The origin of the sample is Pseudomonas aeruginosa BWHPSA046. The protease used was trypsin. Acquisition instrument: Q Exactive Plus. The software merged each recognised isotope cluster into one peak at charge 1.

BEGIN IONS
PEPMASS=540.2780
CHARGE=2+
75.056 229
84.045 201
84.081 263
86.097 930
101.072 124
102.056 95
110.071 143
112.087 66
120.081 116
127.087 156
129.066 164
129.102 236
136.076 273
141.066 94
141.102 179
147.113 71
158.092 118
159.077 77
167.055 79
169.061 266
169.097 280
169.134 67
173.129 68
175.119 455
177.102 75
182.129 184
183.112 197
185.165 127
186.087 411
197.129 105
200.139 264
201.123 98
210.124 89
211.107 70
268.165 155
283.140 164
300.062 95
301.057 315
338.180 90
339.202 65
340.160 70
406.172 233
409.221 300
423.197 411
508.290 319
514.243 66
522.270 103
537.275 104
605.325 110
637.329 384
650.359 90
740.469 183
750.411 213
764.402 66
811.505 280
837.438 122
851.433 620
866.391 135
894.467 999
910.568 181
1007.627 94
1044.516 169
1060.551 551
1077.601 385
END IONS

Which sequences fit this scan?
GQGSLEVAYR
Chance of being right: 0.99

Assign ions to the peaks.
894.467 y8; 86.097 imm(L/I); 175.119 y1; 186.087 b2; 637.329 y5; 508.290 y4; 409.221 y3; 136.076 imm(Y); 169.061 b2-NH3; 750.411 y6; 84.045 imm(E-H2O); 101.072 imm(Q); 837.438 y7; 158.092 a2; 102.056 imm(E); 338.180 y2; 112.087 imm(R-NH3)

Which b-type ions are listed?
b2.

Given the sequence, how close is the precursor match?
From the calculated m/z, 540.2776, an error of +0.7 ppm follows.

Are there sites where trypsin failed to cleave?
None.

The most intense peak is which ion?
m/z 894.467 = y8; the last 8 residues (GSLEVAYR), charge 1+.